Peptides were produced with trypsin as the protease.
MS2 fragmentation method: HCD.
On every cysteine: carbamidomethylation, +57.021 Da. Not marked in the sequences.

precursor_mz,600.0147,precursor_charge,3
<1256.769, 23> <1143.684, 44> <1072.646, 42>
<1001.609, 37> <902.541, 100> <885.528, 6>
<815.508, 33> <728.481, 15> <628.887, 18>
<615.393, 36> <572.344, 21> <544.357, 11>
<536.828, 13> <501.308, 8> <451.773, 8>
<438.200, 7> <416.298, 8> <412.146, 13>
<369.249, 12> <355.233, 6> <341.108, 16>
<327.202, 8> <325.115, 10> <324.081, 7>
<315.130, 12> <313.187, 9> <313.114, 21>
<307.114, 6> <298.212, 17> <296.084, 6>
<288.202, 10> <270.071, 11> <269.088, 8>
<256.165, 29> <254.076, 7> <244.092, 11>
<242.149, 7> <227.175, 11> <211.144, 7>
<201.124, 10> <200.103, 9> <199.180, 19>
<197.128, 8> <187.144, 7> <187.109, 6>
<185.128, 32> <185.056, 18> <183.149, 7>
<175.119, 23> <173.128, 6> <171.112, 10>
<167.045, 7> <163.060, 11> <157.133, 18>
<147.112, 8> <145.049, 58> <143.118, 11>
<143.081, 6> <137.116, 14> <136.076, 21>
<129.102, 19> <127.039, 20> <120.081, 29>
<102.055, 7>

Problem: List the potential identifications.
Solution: NDGAAILAAVSSIAQKIR
Estimated probability: 99%

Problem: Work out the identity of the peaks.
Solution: y1 175.119, y2 288.202, y3 416.298, y4 544.357, y5 615.393, y6 728.481, y7 815.508, y8 902.541, y8 2+ 451.773, y9 1001.609, y9 2+ 501.308, y10 1072.646, y10 2+ 536.828, y11 1143.684, y11 2+ 572.344, y12 1256.769, y12 2+ 628.887, b3-H2O 269.088, b3-NH3 270.071, b4-NH3 341.108, b5-NH3 412.146, internal AA 143.081, internal AV-CO 143.118, internal AI-CO 157.133, internal AV 171.112, internal SI-CO 173.128, internal AI 185.128, internal VS 187.109, internal IL-CO 199.180, internal AQ 200.103, internal SI 201.124, internal IL 227.175, internal AAV 242.149, internal DGA 244.092, internal AAI 256.165, internal AIL 298.212, internal IAQ 313.187, internal DGAA 315.130, internal LAAV 355.233, internal AAIL 369.249